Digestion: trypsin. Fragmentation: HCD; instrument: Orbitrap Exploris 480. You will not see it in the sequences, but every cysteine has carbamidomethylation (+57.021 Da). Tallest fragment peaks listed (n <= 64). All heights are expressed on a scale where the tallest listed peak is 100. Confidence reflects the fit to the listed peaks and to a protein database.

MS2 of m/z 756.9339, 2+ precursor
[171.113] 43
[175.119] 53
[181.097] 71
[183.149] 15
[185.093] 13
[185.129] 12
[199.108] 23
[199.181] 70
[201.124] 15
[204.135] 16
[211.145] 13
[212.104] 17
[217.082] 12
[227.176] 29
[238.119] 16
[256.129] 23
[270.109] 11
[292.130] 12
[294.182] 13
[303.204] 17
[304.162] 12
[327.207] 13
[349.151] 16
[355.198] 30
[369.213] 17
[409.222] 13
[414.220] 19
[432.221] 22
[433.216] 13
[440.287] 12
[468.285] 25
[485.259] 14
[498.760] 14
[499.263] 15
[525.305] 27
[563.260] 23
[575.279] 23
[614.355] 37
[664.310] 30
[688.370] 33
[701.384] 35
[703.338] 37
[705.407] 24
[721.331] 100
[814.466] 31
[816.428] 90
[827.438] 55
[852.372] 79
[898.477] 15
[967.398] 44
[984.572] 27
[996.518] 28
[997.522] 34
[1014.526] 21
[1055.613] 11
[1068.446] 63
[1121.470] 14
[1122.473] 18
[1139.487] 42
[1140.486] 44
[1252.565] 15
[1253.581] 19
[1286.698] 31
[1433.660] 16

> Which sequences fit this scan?
1) LISGSAGLLSPDVVGK (near certain, 99%)

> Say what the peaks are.
199.181 is a2, 204.135 is y2, 227.176 is b2, 303.204 is y3, 614.355 is y6, 701.384 is y7, 814.466 is y8, 984.572 is y10, 1055.613 is y11, 1286.698 is y14
Another precursor seems to contribute: IPSAVGYQPTLATDMGTMQER (3+, m/z 756.03): 175.119 is y1, 211.145 is b2, 304.162 is y2, 369.213 is b4, 432.221 is y3, 468.285 is b5, 525.305 is b6, 563.260 is y4, 664.310 is y5, 688.370 is b7, 721.331 is y6, 816.428 is b8, 852.372 is y7, 967.398 is y8, 1014.526 is b10, 1068.446 is y9, 1139.487 is y10, 1252.565 is y11